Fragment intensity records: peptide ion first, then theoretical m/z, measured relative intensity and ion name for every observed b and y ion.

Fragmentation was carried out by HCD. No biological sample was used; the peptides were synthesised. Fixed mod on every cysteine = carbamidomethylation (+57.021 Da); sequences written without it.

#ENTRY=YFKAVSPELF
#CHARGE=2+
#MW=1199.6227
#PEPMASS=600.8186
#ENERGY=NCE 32
mass/charge intensity Annotation
922.467 1.00 b8
166.086 0.78 y1
696.372 0.45 b6
279.170 0.44 y2
609.340 0.37 b5
510.271 0.27 b4
1035.551 0.16 b9
505.266 0.15 y4
890.498 0.14 y8
397.216 0.13 b7²⁺
439.234 0.11 b3
311.139 0.09 b2
592.298 0.09 y5
461.737 0.07 b8²⁺
793.424 0.06 b7

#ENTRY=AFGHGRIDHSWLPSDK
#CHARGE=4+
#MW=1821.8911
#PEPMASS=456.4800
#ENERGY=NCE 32
mass/charge intensity Annotation
446.225 1.00 y4
147.113 0.37 y1
535.602 0.33 y14³⁺
539.763 0.27 b10²⁺
349.172 0.22 y3
262.140 0.20 y2
496.246 0.18 b9²⁺
584.625 0.17 y15³⁺
223.616 0.13 y4²⁺
219.113 0.10 b2
422.204 0.10 b11³⁺
745.388 0.10 y6
413.193 0.09 b4
854.427 0.09 b8
427.717 0.07 b8²⁺
632.802 0.07 b11²⁺
832.420 0.07 y7
373.198 0.06 y6²⁺
485.243 0.06 y8²⁺
516.595 0.06 y13³⁺
705.860 0.06 y12²⁺
416.714 0.03 y7²⁺
774.389 0.03 y13²⁺
1078.518 0.03 b10
276.134 0.02 b3
689.344 0.02 b12²⁺
969.479 0.02 y8

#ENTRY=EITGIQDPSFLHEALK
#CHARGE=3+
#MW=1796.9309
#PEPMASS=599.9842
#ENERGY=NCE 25
mass/charge intensity Annotation
778.409 1.00 y14²⁺
642.833 0.83 y11²⁺
521.290 0.77 y9²⁺
727.886 0.60 y13²⁺
1041.573 0.38 y9
578.803 0.33 y10²⁺
243.134 0.25 b2
699.375 0.21 y12²⁺
1156.600 0.12 y10
597.336 0.10 y5
710.420 0.07 y6
147.113 0.06 y1
299.171 0.05 y5²⁺
460.277 0.05 y4
857.488 0.05 y7
331.234 0.04 y3
344.182 0.04 b3
401.203 0.04 b4
944.520 0.04 y8
260.197 0.03 y2
514.287 0.03 b5
1284.658 0.03 y11
472.764 0.02 y8²⁺
355.713 0.01 y6²⁺
429.248 0.01 y7²⁺
757.373 0.01 b7
834.951 0.01 y15²⁺

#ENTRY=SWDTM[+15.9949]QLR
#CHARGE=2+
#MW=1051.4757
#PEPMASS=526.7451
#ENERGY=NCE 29
mass/charge intensity Annotation
779.372 1.00 y6
274.119 0.43 b2
664.345 0.27 y5
175.119 0.13 y1
563.297 0.09 y4
416.262 0.07 y3
288.203 0.06 y2
389.146 0.06 b3
483.229 0.04 y7²⁺

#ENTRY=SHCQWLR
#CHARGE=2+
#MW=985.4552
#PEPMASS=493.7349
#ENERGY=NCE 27
mass/charge intensity Annotation
762.372 1.00 y5
225.098 0.61 b2
450.219 0.38 y6²⁺
602.341 0.18 y4
175.119 0.09 y1
385.129 0.07 b3
474.282 0.07 y3
288.203 0.03 y2
513.187 0.03 b4
699.267 0.03 b5
812.351 0.03 b6

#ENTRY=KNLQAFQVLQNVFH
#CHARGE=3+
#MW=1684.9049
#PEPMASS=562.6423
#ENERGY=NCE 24
mass/charge intensity Annotation
644.315 1.00 y5
757.399 0.98 y6
415.730 0.69 b7²⁺
830.452 0.68 b7
929.520 0.61 b8
555.325 0.60 b5
465.264 0.57 b8²⁺
856.468 0.53 y7
516.257 0.49 y4
379.203 0.44 y6²⁺
702.393 0.43 b6
351.700 0.25 b6²⁺
303.145 0.22 y2
428.737 0.15 y7²⁺
521.806 0.15 b9²⁺
484.288 0.14 b4
156.077 0.13 y1
492.767 0.11 y8²⁺
322.661 0.10 y5²⁺
402.214 0.10 y3
984.526 0.10 y8
1042.604 0.07 b9
278.166 0.06 b5²⁺
356.229 0.05 b3
692.391 0.05 b12²⁺
566.301 0.04 y9²⁺
585.835 0.03 b10²⁺
642.857 0.03 b11²⁺
243.145 0.02 b2
242.648 0.01 b4²⁺
601.819 0.01 y10²⁺
665.849 0.01 y11²⁺

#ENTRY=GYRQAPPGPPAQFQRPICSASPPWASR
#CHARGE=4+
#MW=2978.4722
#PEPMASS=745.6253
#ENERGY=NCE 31
mass/charge intensity Annotation
1028.513 1.00 y18²⁺
827.416 0.94 b8
718.362 0.63 y19³⁺
576.289 0.32 b5
337.174 0.30 b6²⁺
462.738 0.28 b9²⁺
414.212 0.26 b8²⁺
713.373 0.26 y6
944.468 0.22 y16²⁺
357.190 0.21 y6²⁺
802.071 0.21 y22³⁺
880.438 0.21 y15²⁺
616.320 0.16 y5
979.986 0.15 y17²⁺
1077.039 0.15 y19²⁺
800.405 0.14 y7
1105.550 0.12 y20²⁺
1154.076 0.12 y21²⁺
806.904 0.09 y14²⁺
385.701 0.08 b7²⁺
511.264 0.08 b10²⁺
1134.061 0.07 b21²⁺
673.342 0.06 b6
546.783 0.05 b11²⁺
400.706 0.04 y7²⁺
505.252 0.04 b4
610.812 0.04 b12²⁺
770.394 0.04 b7
871.442 0.04 y8
958.474 0.04 y9
175.119 0.03 y1
308.664 0.03 y5²⁺
377.193 0.03 b3
519.267 0.03 y4
686.011 0.03 y18³⁺
742.875 0.03 y13²⁺
769.720 0.03 y21³⁺
931.495 0.03 b17²⁺
1090.545 0.03 b20²⁺
1092.558 0.03 b11
684.346 0.02 b13²⁺
826.426 0.02 b15²⁺
924.469 0.02 b9
1021.521 0.02 b10
1055.026 0.02 b19²⁺
1118.505 0.02 y10
1328.642 0.02 y12

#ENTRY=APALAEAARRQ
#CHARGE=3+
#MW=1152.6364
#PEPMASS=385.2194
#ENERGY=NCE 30
mass/charge intensity Annotation
493.281 1.00 y9²⁺
457.762 0.44 y8²⁺
541.807 0.23 y10²⁺
169.097 0.15 b2
401.220 0.15 y7²⁺
301.180 0.06 y5²⁺
147.076 0.02 y1
240.134 0.02 b3
365.701 0.02 y6²⁺

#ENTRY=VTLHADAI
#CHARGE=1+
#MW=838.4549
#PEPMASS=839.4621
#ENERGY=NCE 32
mass/charge intensity Annotation
451.266 1.00 b4
526.262 0.94 y5
637.330 0.76 b6
522.303 0.59 b5
708.367 0.39 b7
639.346 0.20 y6
201.123 0.11 b2
740.394 0.06 y7
203.139 0.05 y2

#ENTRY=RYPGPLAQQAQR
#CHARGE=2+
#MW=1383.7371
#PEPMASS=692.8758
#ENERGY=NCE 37
mass/charge intensity Annotation
1065.580 1.00 y10
175.119 0.47 y1
1228.643 0.34 y11
320.172 0.28 b2
883.478 0.19 b8
968.527 0.19 y9
533.294 0.18 y10²⁺
755.420 0.17 b7
911.506 0.13 y8
630.332 0.12 y5
701.369 0.12 y6
1082.574 0.11 b10
1210.633 0.11 b11
1011.537 0.10 b9
474.246 0.09 b4
456.257 0.07 y8²⁺
814.453 0.07 y7
303.178 0.06 y2
378.214 0.06 b7²⁺
484.767 0.04 y9²⁺
502.273 0.04 y4
506.272 0.04 b9²⁺

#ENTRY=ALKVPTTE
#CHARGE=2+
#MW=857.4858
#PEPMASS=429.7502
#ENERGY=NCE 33
mass/charge intensity Annotation
447.209 1.00 y4
148.060 0.96 y1
412.292 0.90 b4
249.108 0.75 y2
185.128 0.33 b2
674.372 0.28 y6
313.223 0.18 b3
546.277 0.10 y5
350.156 0.09 y3
610.392 0.09 b6
711.440 0.04 b7
787.456 0.02 y7
356.224 0.01 b7²⁺

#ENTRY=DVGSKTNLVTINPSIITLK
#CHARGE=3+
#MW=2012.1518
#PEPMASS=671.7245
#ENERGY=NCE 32
mass/charge intensity Annotation
771.497 1.00 y7
815.426 0.73 b8
885.540 0.62 y8
1099.672 0.45 y10
702.342 0.26 b7
508.275 0.23 b10²⁺
386.252 0.21 y7²⁺
215.103 0.20 b2
361.245 0.19 y3
914.494 0.17 b9
1015.542 0.17 b10
998.624 0.16 y9
474.329 0.15 y4
147.113 0.10 y1
674.445 0.10 y6
408.217 0.09 b8²⁺
587.413 0.07 y5
1128.626 0.04 b11
260.197 0.03 y2
588.299 0.03 b6
443.274 0.02 y8²⁺
457.751 0.02 b9²⁺
1198.741 0.02 y11

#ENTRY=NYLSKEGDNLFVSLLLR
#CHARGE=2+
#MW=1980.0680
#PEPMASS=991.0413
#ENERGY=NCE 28
mass/charge intensity Annotation
1246.715 1.00 y11
1375.758 1.00 y12
852.488 0.90 y15²⁺
391.198 0.89 b3
795.946 0.87 y14²⁺
278.114 0.81 b2
1074.667 0.65 y9
735.367 0.60 b6
601.403 0.58 y5
907.416 0.51 b8
752.430 0.47 y13²⁺
1590.885 0.38 y14
847.540 0.37 y7
478.230 0.34 b4
700.472 0.26 y6
934.020 0.26 y16²⁺
175.119 0.25 y1
401.287 0.19 y3
1503.853 0.19 y13
960.624 0.16 y8
606.325 0.15 b5
1189.694 0.15 y10
288.203 0.13 y2
1380.679 0.11 b12
1134.543 0.10 b10
514.371 0.09 y4
792.389 0.09 b7
1021.458 0.06 b9
1281.611 0.06 b11
1703.969 0.05 y15
1580.796 0.02 b14
1806.964 0.02 b16